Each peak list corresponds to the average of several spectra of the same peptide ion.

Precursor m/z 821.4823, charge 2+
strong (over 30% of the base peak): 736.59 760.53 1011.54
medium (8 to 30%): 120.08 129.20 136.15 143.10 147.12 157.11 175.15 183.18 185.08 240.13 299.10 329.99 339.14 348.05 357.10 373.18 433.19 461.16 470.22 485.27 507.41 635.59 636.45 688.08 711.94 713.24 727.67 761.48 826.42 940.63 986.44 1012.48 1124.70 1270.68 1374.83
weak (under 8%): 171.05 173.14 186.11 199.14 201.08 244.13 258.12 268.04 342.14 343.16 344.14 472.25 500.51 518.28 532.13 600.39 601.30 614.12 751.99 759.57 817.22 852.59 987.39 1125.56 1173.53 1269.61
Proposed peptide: GLPSYIANLLDKPLK
Certainty: very strong
Mods: none
Molecular formula: C77H128N18O21
Monoisotopic mass: 1640.9501 Da
Share of listed intensity explained: 47%
Protein: DNA-directed RNA polymerase subunit beta' (rpoC1, P16024)
Protein positions: 121-135
Taxon: Zea mays
Marked peaks: 136.15 imm. Y, 143.10 a2+, 147.12 y1+, 171.05 b2+, 240.13 a3+, 268.04 b3+, 339.14 y3-H2O+, 357.10 y3+, 485.27 y4+, 518.28 b5+, 600.39 y5+, 688.08 y12++, 713.24 y6+, 736.59 y13++, 826.42 y7+, 940.63 y8+, 1011.54 y9+, 1012.48 y9+ M+1, 1124.70 y10+, 1125.56 y10+ M+1, 1269.61 y11-H2O+, 1270.68 y11-NH3+, 1374.83 y12+

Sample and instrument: Sample species: Zea mays. The spectra were recorded with HCD fragmentation. Expect fragment mass errors of up to 0.5 m/z.